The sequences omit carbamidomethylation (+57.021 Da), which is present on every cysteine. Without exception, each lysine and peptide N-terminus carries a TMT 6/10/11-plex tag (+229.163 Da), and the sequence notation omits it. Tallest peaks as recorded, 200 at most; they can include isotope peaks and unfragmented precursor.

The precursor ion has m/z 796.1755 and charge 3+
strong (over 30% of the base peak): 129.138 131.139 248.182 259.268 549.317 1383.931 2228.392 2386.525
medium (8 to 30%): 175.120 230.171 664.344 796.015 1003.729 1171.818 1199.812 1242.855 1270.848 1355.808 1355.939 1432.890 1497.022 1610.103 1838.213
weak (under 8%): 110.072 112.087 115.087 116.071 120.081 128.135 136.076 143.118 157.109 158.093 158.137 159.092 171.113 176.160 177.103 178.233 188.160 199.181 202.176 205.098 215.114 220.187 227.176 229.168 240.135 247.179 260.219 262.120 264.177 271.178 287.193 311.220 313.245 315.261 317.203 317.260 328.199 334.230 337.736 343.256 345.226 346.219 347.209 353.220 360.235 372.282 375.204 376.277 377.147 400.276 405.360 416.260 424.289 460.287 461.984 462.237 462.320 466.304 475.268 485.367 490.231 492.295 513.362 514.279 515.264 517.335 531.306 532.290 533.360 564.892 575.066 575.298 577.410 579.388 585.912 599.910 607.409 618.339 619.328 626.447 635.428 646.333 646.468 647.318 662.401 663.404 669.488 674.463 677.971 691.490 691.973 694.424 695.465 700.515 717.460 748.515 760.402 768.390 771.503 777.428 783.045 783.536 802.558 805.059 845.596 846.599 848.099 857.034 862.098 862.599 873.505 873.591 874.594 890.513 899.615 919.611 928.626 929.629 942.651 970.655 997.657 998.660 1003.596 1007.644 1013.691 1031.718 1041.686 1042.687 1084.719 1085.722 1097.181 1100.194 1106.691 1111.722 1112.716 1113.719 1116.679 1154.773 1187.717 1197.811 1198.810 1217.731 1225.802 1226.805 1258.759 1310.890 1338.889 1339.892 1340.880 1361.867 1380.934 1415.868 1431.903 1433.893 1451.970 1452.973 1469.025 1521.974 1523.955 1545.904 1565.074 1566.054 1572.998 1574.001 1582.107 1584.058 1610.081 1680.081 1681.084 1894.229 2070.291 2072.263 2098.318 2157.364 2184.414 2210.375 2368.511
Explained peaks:
- R-17 immonium, 112.087
- F immonium, 120.081
- reporter ion, 128.135
- reporter ion, 129.138
- reporter ion, 131.139
- y1-18, 157.109
- y1-17, 158.093
- y1, 175.120
- intact tag, 230.171
- int PAA, 240.135
- int GFG, 262.120
- y2-17, 271.178
- b1, 317.203
- y3-17, 328.199
- b2^2, 337.736
- y3, 345.226
- int PAAL, 353.220
- int GFGL, 375.204
- int DGFG, 377.147
- int PAALI, 466.304
- y4-17, 475.268
- y4, 492.295
- y5-17, 532.290
- y5, 549.317
- b4^2, 564.892
- int PAALII, 579.388
- y6-18, 646.333
- a2, 646.468
- y6-17, 647.318
- y6, 664.344
- b2, 674.463
- y7-17, 760.402
- y7, 777.428
- y14^2, 857.034
- b10^2, 862.098
- b10^2+i, 862.599
- y8, 890.513
- b11^2, 919.611
- y9, 1003.596
- a3, 1003.729
- b3, 1031.718
- y10, 1116.679
- a5, 1171.818
- y11, 1187.717
- b5, 1199.812
- a6, 1242.855
- y12, 1258.759
- b6, 1270.848
- y13, 1355.808
- a7, 1355.939
- b7, 1383.931
- a8, 1469.025
- b8, 1497.022
- a9, 1582.107
- b9, 1610.103
- b11, 1838.213
- p, 2386.525
Candidate peptides: {"SKKPAALIILDGFGLR": "very strong"}
Elemental formula: C103[13C]12H195N24[15N]3O26 | Monoisotopic mass: 2385.5080 Da | Error: -1.4 ppm | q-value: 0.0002 | Protein's organism: Bacillus subtilis | Observed mass: 2385.505 Da | Residues whose order the peaks leave open: G14-L15

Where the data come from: Sample: Bacillus subtilis PY79. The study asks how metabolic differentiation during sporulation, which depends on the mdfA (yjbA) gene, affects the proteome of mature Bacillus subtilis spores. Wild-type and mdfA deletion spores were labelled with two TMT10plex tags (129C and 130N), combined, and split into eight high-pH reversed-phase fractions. Experimental condition: strain: PY79; material: mature spores; extract: high pH reversed-phase peptide fraction; fraction: 8. Cleavage enzyme: trypsin. Mass spectrometer used: Orbitrap Fusion.